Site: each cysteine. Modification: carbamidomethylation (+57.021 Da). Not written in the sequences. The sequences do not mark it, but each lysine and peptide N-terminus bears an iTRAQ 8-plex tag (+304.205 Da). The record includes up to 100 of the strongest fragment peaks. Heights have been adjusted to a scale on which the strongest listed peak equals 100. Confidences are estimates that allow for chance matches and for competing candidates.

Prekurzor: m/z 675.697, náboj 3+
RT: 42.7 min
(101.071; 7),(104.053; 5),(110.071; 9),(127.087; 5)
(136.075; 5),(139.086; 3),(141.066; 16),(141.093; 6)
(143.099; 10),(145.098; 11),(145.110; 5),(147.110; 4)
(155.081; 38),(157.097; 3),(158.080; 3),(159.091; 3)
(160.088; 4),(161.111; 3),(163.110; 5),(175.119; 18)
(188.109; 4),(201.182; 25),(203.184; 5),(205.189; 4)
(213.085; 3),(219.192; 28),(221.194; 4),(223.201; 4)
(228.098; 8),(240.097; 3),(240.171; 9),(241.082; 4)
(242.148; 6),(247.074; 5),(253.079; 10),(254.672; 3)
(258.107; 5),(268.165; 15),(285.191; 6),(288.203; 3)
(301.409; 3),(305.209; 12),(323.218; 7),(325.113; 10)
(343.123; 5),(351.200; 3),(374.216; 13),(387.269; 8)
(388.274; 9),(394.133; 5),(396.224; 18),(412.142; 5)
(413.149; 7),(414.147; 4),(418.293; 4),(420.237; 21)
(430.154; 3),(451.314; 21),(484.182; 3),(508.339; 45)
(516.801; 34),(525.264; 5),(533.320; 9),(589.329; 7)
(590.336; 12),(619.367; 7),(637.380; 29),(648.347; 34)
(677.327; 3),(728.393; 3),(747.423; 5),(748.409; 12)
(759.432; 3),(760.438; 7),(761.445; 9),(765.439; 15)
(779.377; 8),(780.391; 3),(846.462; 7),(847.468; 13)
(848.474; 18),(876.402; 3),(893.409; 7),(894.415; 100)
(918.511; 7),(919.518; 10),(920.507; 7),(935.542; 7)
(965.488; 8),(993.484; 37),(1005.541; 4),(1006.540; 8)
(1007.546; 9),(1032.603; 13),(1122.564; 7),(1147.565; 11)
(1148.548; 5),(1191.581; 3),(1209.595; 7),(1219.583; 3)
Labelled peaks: b5 894.415; y2 508.339; int. PG 155.081; b6 993.484; b3 648.347; y7(2+) 516.801; y3 637.380; b1 420.237; y1 451.314; int. PGLQ 396.224; int. PGL 268.165; y4 765.439; y7 1032.603; y4-H2O(2+) 374.216; whole tag 305.209; y4-NH3 748.409; b8 1147.565; b2 533.320; a6 965.488; b4 779.377; y6-NH3 918.511; y3-H2O 619.367; imm Q 101.071; y6 935.542; int. LQ 242.148; y4-H2O 747.423; int. PGLQE 525.264; int. QE 258.107; int. DM 247.074; imm M 104.053; int. PG-CO 127.087; y2(2+) 254.672; b5-H2O 876.402; int. QE-H2O 240.097
Candidate: DLDMDVPGLQEGK [99%]
Mods: only the fixed ones; Elemental formula: C73[13C]14H145N21[15N]2O29S; Monoisotopic mass: 2024.0710 Da; Share of listed intensity explained: 55%; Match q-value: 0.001; Protein match: Projectin (C7M84_009913, A0A423T5T3); Organism: Penaeus vannamei; Neutral mass: 2024.069 Da; Residues the ladder does not order: none

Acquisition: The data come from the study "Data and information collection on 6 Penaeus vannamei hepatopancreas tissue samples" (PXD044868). Material from Penaeus vannamei was analysed. Sample details: material: hepatopancreas; treatment: white spot syndrome virus infection; time: 12 h post infection. The protein sample was treated with trypsin for digestion. Note that the instrument was Q Exactive HF.